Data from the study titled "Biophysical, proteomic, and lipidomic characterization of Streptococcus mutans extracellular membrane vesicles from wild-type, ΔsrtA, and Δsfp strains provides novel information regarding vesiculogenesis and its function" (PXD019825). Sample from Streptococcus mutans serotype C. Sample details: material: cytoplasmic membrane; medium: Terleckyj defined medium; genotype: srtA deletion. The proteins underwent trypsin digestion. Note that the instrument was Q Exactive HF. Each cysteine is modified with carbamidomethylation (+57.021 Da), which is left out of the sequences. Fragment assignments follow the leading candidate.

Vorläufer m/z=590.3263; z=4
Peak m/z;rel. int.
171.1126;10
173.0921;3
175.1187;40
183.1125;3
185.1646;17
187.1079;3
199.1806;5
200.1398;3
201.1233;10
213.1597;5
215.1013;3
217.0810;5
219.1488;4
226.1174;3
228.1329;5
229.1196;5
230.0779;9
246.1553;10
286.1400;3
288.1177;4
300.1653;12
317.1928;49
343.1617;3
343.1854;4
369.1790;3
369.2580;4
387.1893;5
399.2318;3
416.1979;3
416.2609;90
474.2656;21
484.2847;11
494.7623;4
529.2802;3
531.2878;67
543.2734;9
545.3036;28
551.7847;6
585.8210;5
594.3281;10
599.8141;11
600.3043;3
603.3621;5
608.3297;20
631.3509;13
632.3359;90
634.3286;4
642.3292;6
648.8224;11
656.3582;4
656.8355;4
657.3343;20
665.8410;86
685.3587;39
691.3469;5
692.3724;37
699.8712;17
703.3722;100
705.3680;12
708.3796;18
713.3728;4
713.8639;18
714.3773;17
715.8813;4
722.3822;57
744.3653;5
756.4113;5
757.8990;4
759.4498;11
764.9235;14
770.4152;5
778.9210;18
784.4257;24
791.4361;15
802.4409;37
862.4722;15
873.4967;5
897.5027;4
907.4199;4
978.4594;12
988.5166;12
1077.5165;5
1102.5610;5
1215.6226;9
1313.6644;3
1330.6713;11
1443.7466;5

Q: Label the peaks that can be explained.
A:
mz,ion
171.1126,VA internal
173.0921,AT internal
175.1187,y1
185.1646,a2
187.1079,DV-CO internal
200.1398,NL-CO internal
201.1233,LD-CO internal
213.1597,b2
215.1013,DV internal
217.0810,TD internal
228.1329,NL internal
229.1196,LD internal
230.0779,ND internal
246.1553,y2
286.1400,DVA internal
288.1177,ATD internal
300.1653,y3-NH3
317.1928,y3
343.1617,DNL internal
343.1854,y7-H2O(2+)
369.2580,b3
387.1893,VATD internal
399.2318,y4-NH3
416.2609,y4
484.2847,b4
494.7623,b8(2+)
531.2878,y5
543.2734,b9-NH3(2+)
551.7847,b9(2+)
585.8210,precursor-H2O(4+)
599.8141,b10-NH3(2+)
603.3621,a5
608.3297,b10(2+)
631.3509,b5
632.3359,y6
656.8355,b11-H2O(2+)
665.8410,b11(2+)
685.3587,y7-H2O
703.3722,y7
713.3728,b12-H2O(2+)
713.8639,b12-NH3(2+)
722.3822,b12(2+)
759.4498,b6
770.4152,b13-NH3(2+)
778.9210,b13(2+)
784.4257,y8-H2O
802.4409,y8
873.4967,b7
988.5166,b8
1102.5610,b9
1330.6713,b11
1443.7466,b12

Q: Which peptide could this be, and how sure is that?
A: VLRDFKNDNLDILVATDVAAR
Reliability: confident

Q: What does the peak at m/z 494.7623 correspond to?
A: The signal at m/z 494.7623 corresponds to b8(2+), namely the first 8 residues (VLRDFKND), charge 2+.

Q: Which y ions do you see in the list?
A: y1, y2, y3, y4, y5, y6, y7 and y8.

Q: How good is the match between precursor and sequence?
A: A theoretical m/z of 590.3249 puts the error at +2.5 ppm.

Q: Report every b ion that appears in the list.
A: b2, b3, b4, b5, b6, b7, b8, b9, b10, b11, b12 and b13.